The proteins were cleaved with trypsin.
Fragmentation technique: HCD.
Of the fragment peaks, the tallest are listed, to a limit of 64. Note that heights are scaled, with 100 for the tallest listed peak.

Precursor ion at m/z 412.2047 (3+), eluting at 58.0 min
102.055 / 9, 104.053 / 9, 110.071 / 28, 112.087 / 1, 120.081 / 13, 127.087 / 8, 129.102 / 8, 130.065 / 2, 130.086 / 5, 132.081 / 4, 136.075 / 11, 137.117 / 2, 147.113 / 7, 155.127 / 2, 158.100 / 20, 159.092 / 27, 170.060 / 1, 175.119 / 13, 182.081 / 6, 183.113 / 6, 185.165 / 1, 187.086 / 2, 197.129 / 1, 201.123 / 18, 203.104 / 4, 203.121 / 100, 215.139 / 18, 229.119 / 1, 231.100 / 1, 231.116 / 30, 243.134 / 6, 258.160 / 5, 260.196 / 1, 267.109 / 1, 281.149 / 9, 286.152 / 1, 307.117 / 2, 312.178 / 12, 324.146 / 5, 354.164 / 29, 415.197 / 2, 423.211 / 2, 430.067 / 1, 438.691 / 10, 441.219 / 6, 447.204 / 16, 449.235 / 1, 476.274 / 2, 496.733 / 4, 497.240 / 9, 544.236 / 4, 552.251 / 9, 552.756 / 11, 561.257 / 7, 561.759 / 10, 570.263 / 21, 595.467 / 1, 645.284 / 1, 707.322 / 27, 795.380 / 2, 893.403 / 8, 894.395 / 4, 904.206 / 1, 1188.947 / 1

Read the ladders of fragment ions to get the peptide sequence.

The precursor ion (m/z 412.2047, charge 3+) has a neutral mass of 1233.592 Da.

Reading the y ions from the C-terminus, with water plus a proton (19.018) as the start:
y1 175.119: +156.101 = R
y2 312.178: +137.059 = H
y3 441.219: +129.041 = E
y4 570.263: +129.044 = E
y5 707.322: +137.059 = H
y6 893.403: +186.081 = W
Beyond the last y ion, up to the whole peptide (MH+): 341.20 = an unresolved gap

Partial sequence: <341.20>WHEEHR.

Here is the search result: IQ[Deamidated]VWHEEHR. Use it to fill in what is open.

341.20 Da is IQ[Deamidated]V, whose residues add up to 341.195.
Calculated mass 1233.589 Da; observed 1233.592 Da.

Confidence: confident
Fragment annotation: 102.055 -> immonium E; 110.071 -> immonium H; 112.087 -> immonium R-NH3; 159.092 -> immonium W; 175.119 -> y1; 201.123 -> int. Q[Deamidated]V-CO; 215.139 -> a2; 229.119 -> int. Q[Deamidated]V; 243.134 -> b2; 258.160 -> int. VW-CO; 267.109 -> int. HE; 286.152 -> int. VW; 312.178 -> y2; 324.146 -> int. WH; 354.164 -> y5++; 415.197 -> int. Q[Deamidated]VW; 423.211 -> y3-H2O; 438.691 -> y6-NH3++; 441.219 -> y3; 447.204 -> y6++; 496.733 -> y7++; 552.251 -> y4-H2O; 561.257 -> y8++; 561.759 -> y8++ M+1; 570.263 -> y4; 707.322 -> y5; 893.403 -> y6